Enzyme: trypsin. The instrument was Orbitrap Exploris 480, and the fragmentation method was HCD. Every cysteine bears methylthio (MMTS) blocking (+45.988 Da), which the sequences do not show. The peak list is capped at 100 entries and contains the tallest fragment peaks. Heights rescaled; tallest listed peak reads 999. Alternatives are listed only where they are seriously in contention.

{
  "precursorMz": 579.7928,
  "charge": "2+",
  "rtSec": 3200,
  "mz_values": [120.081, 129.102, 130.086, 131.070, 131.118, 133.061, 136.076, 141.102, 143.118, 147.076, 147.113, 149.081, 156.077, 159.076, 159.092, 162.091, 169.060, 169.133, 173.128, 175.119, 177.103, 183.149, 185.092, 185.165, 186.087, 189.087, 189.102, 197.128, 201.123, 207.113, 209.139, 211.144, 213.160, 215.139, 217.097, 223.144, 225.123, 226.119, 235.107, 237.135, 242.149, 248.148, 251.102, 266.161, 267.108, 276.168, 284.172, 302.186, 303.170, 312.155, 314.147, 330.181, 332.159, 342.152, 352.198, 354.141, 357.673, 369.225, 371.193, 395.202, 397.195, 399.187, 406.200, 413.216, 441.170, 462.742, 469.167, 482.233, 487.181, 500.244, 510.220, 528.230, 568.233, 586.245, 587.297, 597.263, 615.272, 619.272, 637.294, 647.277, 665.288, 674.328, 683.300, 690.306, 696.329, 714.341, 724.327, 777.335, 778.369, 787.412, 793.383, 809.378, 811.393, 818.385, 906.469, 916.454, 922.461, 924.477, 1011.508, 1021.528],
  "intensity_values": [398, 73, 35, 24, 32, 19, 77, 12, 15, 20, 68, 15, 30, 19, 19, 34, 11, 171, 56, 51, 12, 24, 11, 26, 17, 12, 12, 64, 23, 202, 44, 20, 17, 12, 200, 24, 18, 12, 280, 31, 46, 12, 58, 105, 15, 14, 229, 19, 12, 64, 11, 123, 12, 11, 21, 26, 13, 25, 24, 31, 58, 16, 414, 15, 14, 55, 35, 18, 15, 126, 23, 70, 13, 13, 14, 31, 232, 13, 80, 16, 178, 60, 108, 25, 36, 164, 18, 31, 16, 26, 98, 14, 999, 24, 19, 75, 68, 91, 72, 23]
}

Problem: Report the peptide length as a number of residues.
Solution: Residues: 10.

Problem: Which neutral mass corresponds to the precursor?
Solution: 1157.571 Da. Working: subtract the proton mass 1.00728 from the m/z, then multiply by 2.

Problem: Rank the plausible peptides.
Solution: FSLPVDSEHK - 99%

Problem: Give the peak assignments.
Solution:
* 120.08 = imm F
* 129.10 = y1-H2O
* 130.09 = y1-NH3
* 147.11 = y1
* 169.13 = int. PV-CO
* 173.13 = int. SL-CO
* 183.15 = int. LP-CO
* 197.13 = int. PV
* 201.12 = int. SL
* 207.11 = a2
* 211.14 = int. LP
* 217.10 = b2-H2O
* 235.11 = b2
* 266.16 = y2-H2O
* 267.11 = int. EH
* 284.17 = y2
* 312.16 = int. PVD
* 330.18 = b3-H2O
* 354.14 = int. SEH
* 357.67 = y6(2+)
* 395.20 = y3-H2O
* 397.20 = y7-H2O(2+)
* 399.19 = int. PVDS
* 406.20 = y7(2+)
* 413.22 = y3
* 462.74 = y8(2+)
* 469.17 = int. DSEH
* 482.23 = y4-H2O
* 500.24 = y4
* 528.23 = int. PVDSE
* 597.26 = y5-H2O
* 615.27 = y5
* 665.29 = int. PVDSEH
* 696.33 = y6-H2O
* 714.34 = y6
* 793.38 = y7-H2O
* 811.39 = y7
* 906.47 = y8-H2O
* 924.48 = y8
* 1011.51 = y9

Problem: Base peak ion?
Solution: m/z 811.393: y7, the last 7 residues (PVDSEHK), charge 1+.

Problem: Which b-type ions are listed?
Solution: b2.